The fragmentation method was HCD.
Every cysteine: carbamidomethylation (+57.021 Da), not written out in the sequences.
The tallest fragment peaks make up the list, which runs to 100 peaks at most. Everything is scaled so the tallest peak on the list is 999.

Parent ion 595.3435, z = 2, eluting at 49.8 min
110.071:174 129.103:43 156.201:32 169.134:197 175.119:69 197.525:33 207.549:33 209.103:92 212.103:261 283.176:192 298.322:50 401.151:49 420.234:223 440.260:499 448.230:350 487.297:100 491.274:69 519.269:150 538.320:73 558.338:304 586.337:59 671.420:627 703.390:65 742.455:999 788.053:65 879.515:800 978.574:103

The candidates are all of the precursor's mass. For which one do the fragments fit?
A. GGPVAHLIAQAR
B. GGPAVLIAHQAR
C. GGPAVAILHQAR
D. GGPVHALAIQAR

Option D: GGPVHALAIQAR.

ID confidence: high, 99%
Fragment ions: y7 at 742.455 | y8 at 879.515 | y6 at 671.420 | y8(2+) at 440.260 | b5 at 448.230 | y5 at 558.338 | b3 at 212.103 | a5 at 420.234 | immonium H at 110.071 | b6 at 519.269 | y9 at 978.574 | y4 at 487.297 | int HA at 209.103 | y10(2+) at 538.320 | y1 at 175.119 | a6 at 491.274 | b8 at 703.390 | p-H2O(2+) at 586.337